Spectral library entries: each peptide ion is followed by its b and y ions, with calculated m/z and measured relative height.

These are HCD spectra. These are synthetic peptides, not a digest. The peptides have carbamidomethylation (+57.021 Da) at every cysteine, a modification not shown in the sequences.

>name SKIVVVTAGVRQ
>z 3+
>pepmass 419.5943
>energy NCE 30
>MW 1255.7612
mz	RelativeIntensity %	Annotation
147.076	5.0	y1
216.134	9.0	b2
230.137	1.0	y4++
265.656	5.0	y5++
303.178	8.0	y2
316.180	3.0	y6++
329.218	5.0	b3
364.239	2.0	b7++
402.246	16.0	y3
428.287	26.0	b4
459.267	100.0	y4
527.355	53.0	b5
530.305	67.0	y5
626.424	15.0	b6
631.352	66.0	y6
727.471	4.0	b7
730.421	6.0	y7
END

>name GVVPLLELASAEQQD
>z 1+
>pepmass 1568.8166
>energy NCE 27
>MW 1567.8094
mz	RelativeIntensity %	Annotation
353.218	8.0	b4
390.162	14.0	y3
466.302	9.0	b5
579.386	25.0	b6
677.274	12.0	y6
708.429	49.0	b7
748.311	17.0	y7
821.513	73.0	b8
861.395	17.0	y8
892.550	100.0	b9
979.582	47.0	b10
990.437	15.0	y9
1050.619	32.0	b11
1103.521	8.0	y10
1179.662	46.0	b12
1307.721	24.0	b13
1313.658	52.0	y12
1435.779	19.0	b14
END

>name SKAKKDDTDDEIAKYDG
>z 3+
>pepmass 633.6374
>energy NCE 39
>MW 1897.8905
mz	RelativeIntensity %	Annotation
191.066	39.0	y2
216.134	93.0	b2
287.171	38.0	b3
329.698	4.0	b6++
354.130	43.0	y3
387.211	17.0	b7++
415.266	19.0	b4
437.735	9.0	b8++
482.225	87.0	y4
495.249	19.0	b9++
543.361	10.0	b5
552.762	46.0	b10++
553.262	100.0	y5
617.283	42.0	b11++
658.388	11.0	b6
666.346	20.0	y6
673.825	10.0	b12++
709.344	6.0	b13++
773.415	12.0	b7
795.388	7.0	y7
842.389	4.0	y15++
874.463	8.0	b8
910.415	4.0	y8
989.490	10.0	b9
1025.442	3.0	y9
1104.517	11.0	b10
1233.559	20.0	b11
1346.643	5.0	b12
1417.681	6.0	b13
END

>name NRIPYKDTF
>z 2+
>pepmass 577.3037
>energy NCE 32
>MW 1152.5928
mz	RelativeIntensity %	Annotation
166.086	22.0	y1
241.148	2.0	b4++
267.134	41.0	y2
271.151	35.0	b2
382.161	4.0	y3
384.235	59.0	b3
386.727	3.0	b6++
444.240	92.0	b7++
494.764	68.0	b8++
510.256	18.0	y4
644.352	100.0	b5
673.319	5.0	y5
770.372	19.0	y6
772.446	80.0	b6
883.456	5.0	y7
887.473	61.0	b7
988.521	4.0	b8
END

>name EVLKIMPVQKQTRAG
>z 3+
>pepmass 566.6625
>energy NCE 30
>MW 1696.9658
mz	RelativeIntensity %	Annotation
147.076	9.1	y2
229.118	63.6	b2
330.693	20.8	y6++
394.722	16.9	y7++
404.225	27.3	y4
492.783	93.5	y9++
532.284	100.0	y5
558.303	87.0	y10++
583.381	24.7	b5
614.845	70.1	y11++
660.379	75.3	y6
678.893	83.1	y12++
714.422	35.1	b6
735.435	90.9	y13++
788.437	85.7	y7
887.506	7.8	y8
910.543	16.9	b8
984.559	31.2	y9
1038.602	10.4	b9
1115.599	14.3	y10
END

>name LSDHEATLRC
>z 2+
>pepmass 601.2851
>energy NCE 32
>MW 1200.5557
mz	RelativeIntensity %	Annotation
179.048	7.0	y1
201.123	5.0	b2
335.150	9.0	y2
443.714	88.0	y7++
448.234	8.0	y3
453.209	17.0	b4
501.227	31.0	y8++
512.265	14.0	b9++
544.743	71.0	y9++
549.281	27.0	y4
582.252	15.0	b5
620.318	85.0	y5
749.361	100.0	y6
867.421	6.0	b8
886.420	20.0	y7
1001.447	15.0	y8
1088.479	9.0	y9
END

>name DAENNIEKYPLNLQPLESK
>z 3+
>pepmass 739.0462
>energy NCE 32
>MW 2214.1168
mz	RelativeIntensity %	Annotation
147.113	4.0	y1
187.071	21.0	b2
234.145	19.0	y2
287.166	2.0	y5++
316.114	9.0	b3
363.187	9.0	y3
430.157	3.0	b4
476.271	5.0	y4
544.200	7.0	b5
569.827	6.0	y10++
573.324	100.0	y5
587.772	1.0	b10++
651.359	3.0	y11++
657.284	8.0	b6
701.383	10.0	y6
715.406	3.0	y12++
779.927	5.0	y13++
786.326	5.0	b7
814.467	12.0	y7
836.469	2.0	y14++
893.491	3.0	y15++
914.421	3.0	b8
928.510	24.0	y8
950.512	3.0	y16++
1015.034	2.0	y17++
1041.594	7.0	y9
1077.485	16.0	b9
1138.647	31.0	y10
1287.622	2.0	b11
1301.710	8.0	y11
1429.805	2.0	y12
END

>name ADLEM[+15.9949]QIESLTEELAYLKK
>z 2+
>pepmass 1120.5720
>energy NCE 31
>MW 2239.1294
mz	RelativeIntensity %	Annotation
147.113	9.0	y1
187.071	5.0	b2
275.208	25.0	y2
300.155	19.0	b3
388.292	28.0	y3
429.198	21.0	b4
551.355	27.0	y4
576.233	24.0	b5
622.392	25.0	y5
704.292	35.0	b6
735.476	16.0	y6
817.376	32.0	b7
864.519	18.0	y7
906.477	25.0	y15++
946.419	7.0	b8
970.998	10.0	y16++
993.562	19.0	y8
1027.540	12.0	y17++
1094.609	39.0	y9
1207.693	22.0	y10
1294.725	61.0	y11
1423.768	100.0	y12
1536.852	35.0	y13
1664.911	14.0	y14
END

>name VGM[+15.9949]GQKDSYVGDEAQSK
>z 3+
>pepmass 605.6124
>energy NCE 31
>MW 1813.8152
mz	RelativeIntensity %	Annotation
147.113	7.0	y1
157.097	5.0	b2
234.145	9.0	y2
304.133	4.0	b3
362.203	6.0	y3
367.669	3.0	y7++
410.187	3.0	b8++
417.204	3.0	y8++
433.241	9.0	y4
489.213	5.0	b5
491.719	6.0	b9++
562.283	17.0	y5
677.310	13.0	y6
734.332	100.0	y7
756.352	8.0	y14++
819.367	10.0	b8
829.870	6.0	y15++
833.400	25.0	y8
858.381	14.0	y16++
982.430	25.0	b9
996.463	3.0	y9
1083.495	2.0	y10
END